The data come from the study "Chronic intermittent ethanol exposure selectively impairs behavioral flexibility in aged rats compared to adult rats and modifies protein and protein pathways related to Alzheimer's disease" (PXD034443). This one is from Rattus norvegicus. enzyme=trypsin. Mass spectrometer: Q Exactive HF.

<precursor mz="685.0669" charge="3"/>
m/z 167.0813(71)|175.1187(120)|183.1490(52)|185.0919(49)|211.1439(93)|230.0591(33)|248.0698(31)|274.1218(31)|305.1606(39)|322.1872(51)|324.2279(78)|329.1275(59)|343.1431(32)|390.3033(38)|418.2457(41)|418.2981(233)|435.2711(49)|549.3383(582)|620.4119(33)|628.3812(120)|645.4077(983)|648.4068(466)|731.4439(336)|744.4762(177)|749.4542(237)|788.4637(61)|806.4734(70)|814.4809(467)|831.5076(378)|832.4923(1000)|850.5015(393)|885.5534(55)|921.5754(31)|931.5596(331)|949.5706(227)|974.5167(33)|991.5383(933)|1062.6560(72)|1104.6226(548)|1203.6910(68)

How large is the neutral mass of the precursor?
2052.179 Da, from (m/z − 1.00728) × 3.

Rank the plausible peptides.
[TMTpro]-IMVTTVIC[Carbamidomethyl]SVPLLFR
ID confidence: 99%
Runners-up: -

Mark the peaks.
175.1187 → y(1)
322.1872 → y(2)
435.2711 → y(3)
645.4077 → y(5)
744.4762 → y(6)
831.5076 → y(7)
991.5383 → y(8)
1104.6226 → y(9)
1203.6910 → y(10)
418.2981 → b(1)
549.3383 → b(2)
648.4068 → b(3)
749.4542 → b(4)
850.5015 → b(5)
949.5706 → b(6)
1062.6560 → b(7)
305.1606 → y(2)-NH3
418.2457 → y(3)-NH3
628.3812 → y(5)-NH3
814.4809 → y(7)-NH3
974.5167 → y(8)-NH3
731.4439 → b(4)-H2O
832.4923 → b(5)-H2O
931.5596 → b(6)-H2O
390.3033 → a(1)
620.4119 → a(3)
921.5754 → a(6)
183.1490 → int(PL-CO)
211.1439 → int(PL)
230.0591 → int(C[Carbamidomethyl]S-H2O)
248.0698 → int(C[Carbamidomethyl]S)
274.1218 → int(IC[Carbamidomethyl])
324.2279 → int(PLL)

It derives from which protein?
Wolframin ER transmembrane glycoprotein (Wfs1, E9PT53), residues 652 to 666.